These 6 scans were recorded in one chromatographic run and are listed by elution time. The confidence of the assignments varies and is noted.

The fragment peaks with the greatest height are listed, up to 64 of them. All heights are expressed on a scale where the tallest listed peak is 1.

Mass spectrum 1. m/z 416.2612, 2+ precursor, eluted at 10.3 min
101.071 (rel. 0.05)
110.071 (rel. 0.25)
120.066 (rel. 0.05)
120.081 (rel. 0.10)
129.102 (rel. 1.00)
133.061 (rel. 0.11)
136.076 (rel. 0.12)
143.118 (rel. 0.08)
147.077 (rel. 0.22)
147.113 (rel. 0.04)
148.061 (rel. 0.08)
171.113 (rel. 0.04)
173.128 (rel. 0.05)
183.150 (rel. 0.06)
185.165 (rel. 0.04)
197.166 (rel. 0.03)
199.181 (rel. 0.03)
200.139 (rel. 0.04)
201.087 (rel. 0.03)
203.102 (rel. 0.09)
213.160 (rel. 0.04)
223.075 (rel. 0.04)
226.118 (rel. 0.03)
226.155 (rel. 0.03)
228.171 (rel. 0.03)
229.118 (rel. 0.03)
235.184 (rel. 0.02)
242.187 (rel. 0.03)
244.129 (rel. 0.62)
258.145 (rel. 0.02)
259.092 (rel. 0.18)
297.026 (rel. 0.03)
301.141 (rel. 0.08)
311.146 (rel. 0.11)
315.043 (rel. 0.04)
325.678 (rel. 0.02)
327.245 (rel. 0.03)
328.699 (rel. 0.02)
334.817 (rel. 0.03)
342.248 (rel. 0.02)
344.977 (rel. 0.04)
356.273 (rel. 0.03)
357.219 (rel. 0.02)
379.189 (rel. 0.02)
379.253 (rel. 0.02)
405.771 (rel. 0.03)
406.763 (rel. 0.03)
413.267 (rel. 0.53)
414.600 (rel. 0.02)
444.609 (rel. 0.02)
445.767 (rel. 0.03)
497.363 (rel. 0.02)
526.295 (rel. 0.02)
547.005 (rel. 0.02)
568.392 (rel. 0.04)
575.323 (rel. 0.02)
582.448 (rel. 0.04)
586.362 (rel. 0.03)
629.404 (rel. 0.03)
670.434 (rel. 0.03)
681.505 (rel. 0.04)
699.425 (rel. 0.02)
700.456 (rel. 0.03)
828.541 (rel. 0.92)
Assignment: no reliable match

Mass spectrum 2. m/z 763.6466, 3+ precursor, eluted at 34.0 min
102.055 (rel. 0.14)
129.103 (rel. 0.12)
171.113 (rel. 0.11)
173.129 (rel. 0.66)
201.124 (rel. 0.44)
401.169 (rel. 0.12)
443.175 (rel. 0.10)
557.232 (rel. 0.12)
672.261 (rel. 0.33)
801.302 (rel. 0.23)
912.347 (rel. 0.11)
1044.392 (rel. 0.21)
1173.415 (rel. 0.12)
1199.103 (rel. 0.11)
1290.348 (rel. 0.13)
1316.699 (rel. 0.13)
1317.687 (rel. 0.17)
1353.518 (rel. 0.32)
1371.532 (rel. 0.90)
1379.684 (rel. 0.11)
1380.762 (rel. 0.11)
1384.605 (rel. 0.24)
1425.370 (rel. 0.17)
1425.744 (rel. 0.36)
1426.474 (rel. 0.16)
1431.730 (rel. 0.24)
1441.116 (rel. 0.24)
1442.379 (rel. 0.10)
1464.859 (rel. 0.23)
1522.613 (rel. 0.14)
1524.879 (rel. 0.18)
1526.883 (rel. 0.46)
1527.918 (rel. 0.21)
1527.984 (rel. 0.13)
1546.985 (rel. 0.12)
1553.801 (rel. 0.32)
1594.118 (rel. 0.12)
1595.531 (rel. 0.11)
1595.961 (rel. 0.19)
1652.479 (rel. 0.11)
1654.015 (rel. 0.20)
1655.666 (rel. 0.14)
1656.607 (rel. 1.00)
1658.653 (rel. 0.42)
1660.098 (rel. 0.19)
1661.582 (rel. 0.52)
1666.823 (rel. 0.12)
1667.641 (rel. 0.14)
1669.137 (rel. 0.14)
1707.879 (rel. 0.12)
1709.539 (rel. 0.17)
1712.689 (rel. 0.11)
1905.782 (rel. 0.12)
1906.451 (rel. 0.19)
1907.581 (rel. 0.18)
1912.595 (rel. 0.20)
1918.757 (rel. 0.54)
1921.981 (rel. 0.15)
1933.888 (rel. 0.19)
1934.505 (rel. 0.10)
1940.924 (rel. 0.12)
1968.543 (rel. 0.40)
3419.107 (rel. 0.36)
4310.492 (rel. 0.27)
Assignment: TVLDGDMGEPTEDQEDTNDHA 90%
Error: +6.8 ppm | Cleavages seen: 6 of 20 | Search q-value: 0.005 | Protein match: Filaggrin-like (CELE_F40F8.5, H2L2A2) | Location: 92-112 | Species: Caenorhabditis elegans
Fragment annotation:
102.055 (rel. 0.14) imm. E
129.103 (rel. 0.12) unknown
171.113 (rel. 0.11) unknown
173.129 (rel. 0.66) a(2)
201.124 (rel. 0.44) b(2)
401.169 (rel. 0.12) int. LDGD
443.175 (rel. 0.10) int. PTED
557.232 (rel. 0.12) y(5)
672.261 (rel. 0.33) y(6)
801.302 (rel. 0.23) y(7)
912.347 (rel. 0.11) unknown
1044.392 (rel. 0.21) y(9)
1173.415 (rel. 0.12) unknown
1199.103 (rel. 0.11) unknown
1290.348 (rel. 0.13) unknown
1316.699 (rel. 0.13) unknown
1317.687 (rel. 0.17) unknown
1353.518 (rel. 0.32) y(12)-H2O
1371.532 (rel. 0.90) y(12)
1379.684 (rel. 0.11) unknown
1380.762 (rel. 0.11) unknown
1384.605 (rel. 0.24) unknown
1425.370 (rel. 0.17) unknown
1425.744 (rel. 0.36) unknown
1426.474 (rel. 0.16) unknown
1431.730 (rel. 0.24) unknown
1441.116 (rel. 0.24) unknown
1442.379 (rel. 0.10) unknown
1464.859 (rel. 0.23) unknown
1522.613 (rel. 0.14) unknown
1524.879 (rel. 0.18) unknown
1526.883 (rel. 0.46) unknown
1527.918 (rel. 0.21) unknown
1527.984 (rel. 0.13) unknown
1546.985 (rel. 0.12) unknown
1553.801 (rel. 0.32) unknown
1594.118 (rel. 0.12) unknown
1595.531 (rel. 0.11) unknown
1595.961 (rel. 0.19) unknown
1652.479 (rel. 0.11) unknown
1654.015 (rel. 0.20) unknown
1655.666 (rel. 0.14) unknown
1656.607 (rel. 1.00) unknown
1658.653 (rel. 0.42) unknown
1660.098 (rel. 0.19) unknown
1661.582 (rel. 0.52) unknown
1666.823 (rel. 0.12) unknown
1667.641 (rel. 0.14) unknown
1669.137 (rel. 0.14) unknown
1707.879 (rel. 0.12) unknown
1709.539 (rel. 0.17) unknown
1712.689 (rel. 0.11) unknown
1905.782 (rel. 0.12) unknown
1906.451 (rel. 0.19) unknown
1907.581 (rel. 0.18) unknown
1912.595 (rel. 0.20) unknown
1918.757 (rel. 0.54) unknown
1921.981 (rel. 0.15) unknown
1933.888 (rel. 0.19) unknown
1934.505 (rel. 0.10) unknown
1940.924 (rel. 0.12) unknown
1968.543 (rel. 0.40) unknown
3419.107 (rel. 0.36) unknown
4310.492 (rel. 0.27) unknown

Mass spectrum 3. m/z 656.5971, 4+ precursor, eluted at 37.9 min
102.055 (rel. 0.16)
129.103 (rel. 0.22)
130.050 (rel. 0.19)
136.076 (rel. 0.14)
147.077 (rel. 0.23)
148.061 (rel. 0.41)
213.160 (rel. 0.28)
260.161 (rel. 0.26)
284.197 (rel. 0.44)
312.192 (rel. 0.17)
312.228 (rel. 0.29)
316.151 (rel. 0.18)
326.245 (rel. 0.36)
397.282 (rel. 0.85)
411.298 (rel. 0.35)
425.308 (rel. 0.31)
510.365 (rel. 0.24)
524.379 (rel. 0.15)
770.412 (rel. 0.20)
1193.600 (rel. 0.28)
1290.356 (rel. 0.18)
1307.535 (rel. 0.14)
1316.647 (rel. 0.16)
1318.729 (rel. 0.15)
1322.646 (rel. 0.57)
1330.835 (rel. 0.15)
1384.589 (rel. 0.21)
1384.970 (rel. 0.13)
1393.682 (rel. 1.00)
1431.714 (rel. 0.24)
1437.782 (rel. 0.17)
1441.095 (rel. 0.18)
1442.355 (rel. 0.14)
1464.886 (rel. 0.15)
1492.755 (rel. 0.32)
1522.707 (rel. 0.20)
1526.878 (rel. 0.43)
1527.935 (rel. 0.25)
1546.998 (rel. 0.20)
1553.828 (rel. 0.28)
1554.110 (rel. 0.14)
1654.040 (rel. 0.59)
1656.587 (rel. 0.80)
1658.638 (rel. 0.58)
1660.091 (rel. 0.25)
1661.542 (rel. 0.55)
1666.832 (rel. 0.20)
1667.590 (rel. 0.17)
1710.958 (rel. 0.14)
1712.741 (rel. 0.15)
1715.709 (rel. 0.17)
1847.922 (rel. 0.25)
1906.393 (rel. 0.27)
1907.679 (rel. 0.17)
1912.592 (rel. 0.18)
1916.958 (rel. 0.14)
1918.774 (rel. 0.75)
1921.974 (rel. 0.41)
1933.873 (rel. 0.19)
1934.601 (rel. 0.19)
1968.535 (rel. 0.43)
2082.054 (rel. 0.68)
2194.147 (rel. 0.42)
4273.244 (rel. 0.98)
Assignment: SLIHRQSQNEEAVLNQPHLLPAE 90%
Error: +3.0 ppm | Cleavages seen: 8 of 22 | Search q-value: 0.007 | Protein match: Neuropeptide-Like Protein (nlp-76, A5JYR5) | Location: 32-54 | Species: Caenorhabditis elegans
Fragment annotation:
102.055 (rel. 0.16) imm. E
129.103 (rel. 0.22) unknown
130.050 (rel. 0.19) y(1)-H2O
136.076 (rel. 0.14) unknown
147.077 (rel. 0.23) unknown
148.061 (rel. 0.41) y(1)
213.160 (rel. 0.28) unknown
260.161 (rel. 0.26) unknown
284.197 (rel. 0.44) unknown
312.192 (rel. 0.17) unknown
312.228 (rel. 0.29) unknown
316.151 (rel. 0.18) y(3)
326.245 (rel. 0.36) unknown
397.282 (rel. 0.85) unknown
411.298 (rel. 0.35) unknown
425.308 (rel. 0.31) unknown
510.365 (rel. 0.24) unknown
524.379 (rel. 0.15) unknown
770.412 (rel. 0.20) unknown
1193.600 (rel. 0.28) b(10)
1290.356 (rel. 0.18) unknown
1307.535 (rel. 0.14) unknown
1316.647 (rel. 0.16) unknown
1318.729 (rel. 0.15) unknown
1322.646 (rel. 0.57) b(11)
1330.835 (rel. 0.15) unknown
1384.589 (rel. 0.21) unknown
1384.970 (rel. 0.13) unknown
1393.682 (rel. 1.00) b(12)
1431.714 (rel. 0.24) unknown
1437.782 (rel. 0.17) unknown
1441.095 (rel. 0.18) unknown
1442.355 (rel. 0.14) unknown
1464.886 (rel. 0.15) unknown
1492.755 (rel. 0.32) b(13)
1522.707 (rel. 0.20) unknown
1526.878 (rel. 0.43) unknown
1527.935 (rel. 0.25) unknown
1546.998 (rel. 0.20) unknown
1553.828 (rel. 0.28) unknown
1554.110 (rel. 0.14) unknown
1654.040 (rel. 0.59) unknown
1656.587 (rel. 0.80) unknown
1658.638 (rel. 0.58) unknown
1660.091 (rel. 0.25) unknown
1661.542 (rel. 0.55) unknown
1666.832 (rel. 0.20) unknown
1667.590 (rel. 0.17) unknown
1710.958 (rel. 0.14) unknown
1712.741 (rel. 0.15) unknown
1715.709 (rel. 0.17) unknown
1847.922 (rel. 0.25) b(16)
1906.393 (rel. 0.27) unknown
1907.679 (rel. 0.17) unknown
1912.592 (rel. 0.18) unknown
1916.958 (rel. 0.14) unknown
1918.774 (rel. 0.75) unknown
1921.974 (rel. 0.41) unknown
1933.873 (rel. 0.19) unknown
1934.601 (rel. 0.19) unknown
1968.535 (rel. 0.43) unknown
2082.054 (rel. 0.68) b(18)
2194.147 (rel. 0.42) unknown
4273.244 (rel. 0.98) unknown

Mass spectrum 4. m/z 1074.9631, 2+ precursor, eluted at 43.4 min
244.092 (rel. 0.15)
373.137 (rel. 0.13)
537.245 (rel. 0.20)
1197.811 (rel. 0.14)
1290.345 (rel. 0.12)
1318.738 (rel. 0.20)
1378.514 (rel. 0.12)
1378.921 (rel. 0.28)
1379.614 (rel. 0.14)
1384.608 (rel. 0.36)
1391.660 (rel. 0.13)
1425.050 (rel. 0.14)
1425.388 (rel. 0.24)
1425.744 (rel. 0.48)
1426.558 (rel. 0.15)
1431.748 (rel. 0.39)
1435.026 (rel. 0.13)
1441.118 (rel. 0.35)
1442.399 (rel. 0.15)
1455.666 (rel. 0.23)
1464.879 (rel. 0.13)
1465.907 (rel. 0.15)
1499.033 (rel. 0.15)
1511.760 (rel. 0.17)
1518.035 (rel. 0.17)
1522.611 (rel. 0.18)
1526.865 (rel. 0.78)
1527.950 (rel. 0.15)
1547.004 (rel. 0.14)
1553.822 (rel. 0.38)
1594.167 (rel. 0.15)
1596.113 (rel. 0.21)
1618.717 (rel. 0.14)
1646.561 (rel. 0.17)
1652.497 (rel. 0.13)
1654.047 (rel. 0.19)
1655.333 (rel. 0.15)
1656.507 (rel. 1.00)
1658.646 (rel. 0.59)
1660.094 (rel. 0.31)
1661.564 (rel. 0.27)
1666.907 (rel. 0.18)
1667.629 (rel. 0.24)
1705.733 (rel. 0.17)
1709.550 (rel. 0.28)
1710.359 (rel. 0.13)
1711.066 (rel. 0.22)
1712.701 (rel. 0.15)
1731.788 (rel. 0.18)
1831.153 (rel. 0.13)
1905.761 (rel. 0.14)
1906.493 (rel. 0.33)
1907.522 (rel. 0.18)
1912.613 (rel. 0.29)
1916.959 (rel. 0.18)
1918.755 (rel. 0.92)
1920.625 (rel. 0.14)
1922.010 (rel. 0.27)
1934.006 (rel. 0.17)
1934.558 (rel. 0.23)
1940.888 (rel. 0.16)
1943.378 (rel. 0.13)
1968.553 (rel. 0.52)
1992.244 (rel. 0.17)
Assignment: DGAEASYDYDANQVIRNTM(ox) 90%
Error: +2.4 ppm | Cleavages seen: 6 of 18 | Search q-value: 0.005 | Protein match: CalciTonin/Diuretic Hormone 31 (ctdh-1, Q23455) | Location: 45-63 | Species: Caenorhabditis elegans
Fragment annotation:
244.092 (rel. 0.15) b(3)
373.137 (rel. 0.13) b(4)
537.245 (rel. 0.20) y(4)
1197.811 (rel. 0.14) unknown
1290.345 (rel. 0.12) unknown
1318.738 (rel. 0.20) unknown
1378.514 (rel. 0.12) unknown
1378.921 (rel. 0.28) unknown
1379.614 (rel. 0.14) unknown
1384.608 (rel. 0.36) unknown
1391.660 (rel. 0.13) y(12)-CH4SO
1425.050 (rel. 0.14) unknown
1425.388 (rel. 0.24) unknown
1425.744 (rel. 0.48) unknown
1426.558 (rel. 0.15) unknown
1431.748 (rel. 0.39) unknown
1435.026 (rel. 0.13) unknown
1441.118 (rel. 0.35) unknown
1442.399 (rel. 0.15) unknown
1455.666 (rel. 0.23) y(12)
1464.879 (rel. 0.13) unknown
1465.907 (rel. 0.15) unknown
1499.033 (rel. 0.15) unknown
1511.760 (rel. 0.17) unknown
1518.035 (rel. 0.17) unknown
1522.611 (rel. 0.18) unknown
1526.865 (rel. 0.78) unknown
1527.950 (rel. 0.15) unknown
1547.004 (rel. 0.14) unknown
1553.822 (rel. 0.38) unknown
1594.167 (rel. 0.15) unknown
1596.113 (rel. 0.21) unknown
1618.717 (rel. 0.14) y(13)
1646.561 (rel. 0.17) unknown
1652.497 (rel. 0.13) unknown
1654.047 (rel. 0.19) unknown
1655.333 (rel. 0.15) unknown
1656.507 (rel. 1.00) unknown
1658.646 (rel. 0.59) unknown
1660.094 (rel. 0.31) unknown
1661.564 (rel. 0.27) unknown
1666.907 (rel. 0.18) unknown
1667.629 (rel. 0.24) unknown
1705.733 (rel. 0.17) y(14)
1709.550 (rel. 0.28) unknown
1710.359 (rel. 0.13) unknown
1711.066 (rel. 0.22) unknown
1712.701 (rel. 0.15) unknown
1731.788 (rel. 0.18) unknown
1831.153 (rel. 0.13) unknown
1905.761 (rel. 0.14) unknown
1906.493 (rel. 0.33) unknown
1907.522 (rel. 0.18) unknown
1912.613 (rel. 0.29) unknown
1916.959 (rel. 0.18) unknown
1918.755 (rel. 0.92) unknown
1920.625 (rel. 0.14) unknown
1922.010 (rel. 0.27) unknown
1934.006 (rel. 0.17) unknown
1934.558 (rel. 0.23) unknown
1940.888 (rel. 0.16) unknown
1943.378 (rel. 0.13) unknown
1968.553 (rel. 0.52) unknown
1992.244 (rel. 0.17) unknown

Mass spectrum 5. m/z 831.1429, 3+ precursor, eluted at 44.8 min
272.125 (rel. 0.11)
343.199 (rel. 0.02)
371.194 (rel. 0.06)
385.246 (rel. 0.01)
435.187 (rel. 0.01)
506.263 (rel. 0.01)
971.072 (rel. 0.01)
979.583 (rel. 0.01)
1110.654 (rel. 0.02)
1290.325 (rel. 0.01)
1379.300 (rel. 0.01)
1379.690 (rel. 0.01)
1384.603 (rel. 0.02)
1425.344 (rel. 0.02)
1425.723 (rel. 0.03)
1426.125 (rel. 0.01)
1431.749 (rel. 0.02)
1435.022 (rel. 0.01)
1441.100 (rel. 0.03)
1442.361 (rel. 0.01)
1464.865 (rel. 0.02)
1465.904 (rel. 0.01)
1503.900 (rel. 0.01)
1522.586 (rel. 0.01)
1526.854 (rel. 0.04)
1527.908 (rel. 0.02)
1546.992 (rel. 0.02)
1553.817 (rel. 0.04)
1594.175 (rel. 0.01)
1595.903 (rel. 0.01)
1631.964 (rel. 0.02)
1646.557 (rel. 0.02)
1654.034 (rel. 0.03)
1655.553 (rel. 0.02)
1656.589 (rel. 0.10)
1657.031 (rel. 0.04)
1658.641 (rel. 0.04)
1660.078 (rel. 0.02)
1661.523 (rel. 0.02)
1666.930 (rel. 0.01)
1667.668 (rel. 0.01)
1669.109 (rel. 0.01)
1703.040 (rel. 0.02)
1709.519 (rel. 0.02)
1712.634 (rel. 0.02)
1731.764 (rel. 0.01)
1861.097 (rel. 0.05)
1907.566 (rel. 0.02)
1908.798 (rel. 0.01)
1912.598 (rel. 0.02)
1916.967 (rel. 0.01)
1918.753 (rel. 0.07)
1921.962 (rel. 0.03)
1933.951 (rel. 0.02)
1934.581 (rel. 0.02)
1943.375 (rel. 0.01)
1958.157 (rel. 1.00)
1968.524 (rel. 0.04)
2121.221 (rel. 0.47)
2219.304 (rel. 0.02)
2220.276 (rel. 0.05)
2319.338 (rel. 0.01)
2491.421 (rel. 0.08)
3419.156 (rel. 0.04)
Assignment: GDVVYPSAAKQTVPLVRVREPPL 90%
Error: +4.4 ppm | Cleavages seen: 7 of 22 | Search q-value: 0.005 | Protein match: Neuropeptide-like protein 68 (nlp-68, Q22634) | Location: 84-106 | Species: Caenorhabditis elegans
Fragment annotation:
272.125 (rel. 0.11) b(3)
343.199 (rel. 0.02) a(4)
371.194 (rel. 0.06) b(4)
385.246 (rel. 0.01) unknown
435.187 (rel. 0.01) unknown
506.263 (rel. 0.01) unknown
971.072 (rel. 0.01) y(18)-NH3^2
979.583 (rel. 0.01) y(18)^2
1110.654 (rel. 0.02) y(20)^2
1290.325 (rel. 0.01) unknown
1379.300 (rel. 0.01) unknown
1379.690 (rel. 0.01) unknown
1384.603 (rel. 0.02) unknown
1425.344 (rel. 0.02) unknown
1425.723 (rel. 0.03) unknown
1426.125 (rel. 0.01) unknown
1431.749 (rel. 0.02) unknown
1435.022 (rel. 0.01) unknown
1441.100 (rel. 0.03) unknown
1442.361 (rel. 0.01) unknown
1464.865 (rel. 0.02) unknown
1465.904 (rel. 0.01) unknown
1503.900 (rel. 0.01) y(13)
1522.586 (rel. 0.01) unknown
1526.854 (rel. 0.04) unknown
1527.908 (rel. 0.02) unknown
1546.992 (rel. 0.02) unknown
1553.817 (rel. 0.04) unknown
1594.175 (rel. 0.01) unknown
1595.903 (rel. 0.01) unknown
1631.964 (rel. 0.02) unknown
1646.557 (rel. 0.02) unknown
1654.034 (rel. 0.03) unknown
1655.553 (rel. 0.02) unknown
1656.589 (rel. 0.10) unknown
1657.031 (rel. 0.04) unknown
1658.641 (rel. 0.04) unknown
1660.078 (rel. 0.02) unknown
1661.523 (rel. 0.02) unknown
1666.930 (rel. 0.01) unknown
1667.668 (rel. 0.01) unknown
1669.109 (rel. 0.01) unknown
1703.040 (rel. 0.02) y(15)
1709.519 (rel. 0.02) unknown
1712.634 (rel. 0.02) unknown
1731.764 (rel. 0.01) unknown
1861.097 (rel. 0.05) y(17)
1907.566 (rel. 0.02) unknown
1908.798 (rel. 0.01) unknown
1912.598 (rel. 0.02) unknown
1916.967 (rel. 0.01) unknown
1918.753 (rel. 0.07) unknown
1921.962 (rel. 0.03) unknown
1933.951 (rel. 0.02) unknown
1934.581 (rel. 0.02) unknown
1943.375 (rel. 0.01) unknown
1958.157 (rel. 1.00) y(18)
1968.524 (rel. 0.04) unknown
2121.221 (rel. 0.47) y(19)
2219.304 (rel. 0.02) unknown
2220.276 (rel. 0.05) y(20)
2319.338 (rel. 0.01) y(21)
2491.421 (rel. 0.08) p
3419.156 (rel. 0.04) unknown

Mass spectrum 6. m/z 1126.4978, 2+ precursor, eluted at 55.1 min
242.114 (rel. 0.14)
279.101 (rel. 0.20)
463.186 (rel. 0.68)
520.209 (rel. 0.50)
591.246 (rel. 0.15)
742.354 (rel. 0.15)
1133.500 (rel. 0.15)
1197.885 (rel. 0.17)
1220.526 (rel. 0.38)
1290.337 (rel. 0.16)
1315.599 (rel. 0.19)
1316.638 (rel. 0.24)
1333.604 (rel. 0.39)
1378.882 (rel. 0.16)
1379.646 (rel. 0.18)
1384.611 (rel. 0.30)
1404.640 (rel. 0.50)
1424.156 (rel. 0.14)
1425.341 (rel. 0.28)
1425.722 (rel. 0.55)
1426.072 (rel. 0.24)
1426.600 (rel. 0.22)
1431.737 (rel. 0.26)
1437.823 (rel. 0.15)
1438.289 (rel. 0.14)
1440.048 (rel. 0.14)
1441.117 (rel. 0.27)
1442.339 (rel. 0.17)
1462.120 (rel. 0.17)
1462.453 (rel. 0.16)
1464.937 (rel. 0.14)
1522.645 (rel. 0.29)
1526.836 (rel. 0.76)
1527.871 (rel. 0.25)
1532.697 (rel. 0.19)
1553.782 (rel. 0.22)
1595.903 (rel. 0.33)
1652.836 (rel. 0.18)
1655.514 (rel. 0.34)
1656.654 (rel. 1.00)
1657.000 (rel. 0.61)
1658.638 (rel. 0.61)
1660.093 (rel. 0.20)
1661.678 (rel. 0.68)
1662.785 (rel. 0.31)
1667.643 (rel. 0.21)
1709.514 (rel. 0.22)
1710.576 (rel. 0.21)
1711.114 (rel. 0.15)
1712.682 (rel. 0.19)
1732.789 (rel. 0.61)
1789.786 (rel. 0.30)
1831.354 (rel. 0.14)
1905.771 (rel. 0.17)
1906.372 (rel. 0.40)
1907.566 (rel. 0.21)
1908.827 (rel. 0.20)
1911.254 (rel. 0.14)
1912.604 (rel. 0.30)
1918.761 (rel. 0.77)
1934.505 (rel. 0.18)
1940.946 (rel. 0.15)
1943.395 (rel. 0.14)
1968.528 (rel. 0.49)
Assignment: SSAPVHYFEDSIAQEAGPSME 99%
Error: +3.2 ppm | Cleavages seen: 10 of 20 | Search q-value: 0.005 | Protein match: Neuropeptide-Like Protein (nlp-43, Q8MNU5) | Location: 74-94 | Species: Caenorhabditis elegans
Fragment annotation:
242.114 (rel. 0.14) int. GPS
279.101 (rel. 0.20) y(2)
463.186 (rel. 0.68) y(4)
520.209 (rel. 0.50) y(5)
591.246 (rel. 0.15) y(6)
742.354 (rel. 0.15) b(7)
1133.500 (rel. 0.15) b(10)
1197.885 (rel. 0.17) unknown
1220.526 (rel. 0.38) b(11)
1290.337 (rel. 0.16) unknown
1315.599 (rel. 0.19) b(12)-H2O
1316.638 (rel. 0.24) unknown
1333.604 (rel. 0.39) b(12)
1378.882 (rel. 0.16) unknown
1379.646 (rel. 0.18) unknown
1384.611 (rel. 0.30) unknown
1404.640 (rel. 0.50) b(13)
1424.156 (rel. 0.14) unknown
1425.341 (rel. 0.28) unknown
1425.722 (rel. 0.55) unknown
1426.072 (rel. 0.24) unknown
1426.600 (rel. 0.22) unknown
1431.737 (rel. 0.26) unknown
1437.823 (rel. 0.15) unknown
1438.289 (rel. 0.14) unknown
1440.048 (rel. 0.14) unknown
1441.117 (rel. 0.27) unknown
1442.339 (rel. 0.17) unknown
1462.120 (rel. 0.17) unknown
1462.453 (rel. 0.16) unknown
1464.937 (rel. 0.14) unknown
1522.645 (rel. 0.29) unknown
1526.836 (rel. 0.76) unknown
1527.871 (rel. 0.25) unknown
1532.697 (rel. 0.19) b(14)
1553.782 (rel. 0.22) unknown
1595.903 (rel. 0.33) unknown
1652.836 (rel. 0.18) unknown
1655.514 (rel. 0.34) unknown
1656.654 (rel. 1.00) y(15)-NH3
1657.000 (rel. 0.61) unknown
1658.638 (rel. 0.61) unknown
1660.093 (rel. 0.20) unknown
1661.678 (rel. 0.68) unknown
1662.785 (rel. 0.31) unknown
1667.643 (rel. 0.21) unknown
1709.514 (rel. 0.22) unknown
1710.576 (rel. 0.21) unknown
1711.114 (rel. 0.15) unknown
1712.682 (rel. 0.19) unknown
1732.789 (rel. 0.61) b(16)
1789.786 (rel. 0.30) b(17)
1831.354 (rel. 0.14) unknown
1905.771 (rel. 0.17) unknown
1906.372 (rel. 0.40) unknown
1907.566 (rel. 0.21) unknown
1908.827 (rel. 0.20) unknown
1911.254 (rel. 0.14) unknown
1912.604 (rel. 0.30) unknown
1918.761 (rel. 0.77) unknown
1934.505 (rel. 0.18) unknown
1940.946 (rel. 0.15) unknown
1943.395 (rel. 0.14) unknown
1968.528 (rel. 0.49) unknown

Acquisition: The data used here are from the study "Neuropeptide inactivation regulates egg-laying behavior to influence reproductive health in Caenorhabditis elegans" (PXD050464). Origin (species): Caenorhabditis elegans. The study uses mass spectrometry-based peptidomics of whole C. elegans to screen for neuropeptidases and profile their in vivo specificity against endogenous neuropeptides. NEP-2, a neprilysin ortholog, was identified as regulating specific neuropeptides, including those of the egg-laying circuit. The analysis was done without digesting the sample with a protease. What were the spectra measured on? Q Exactive.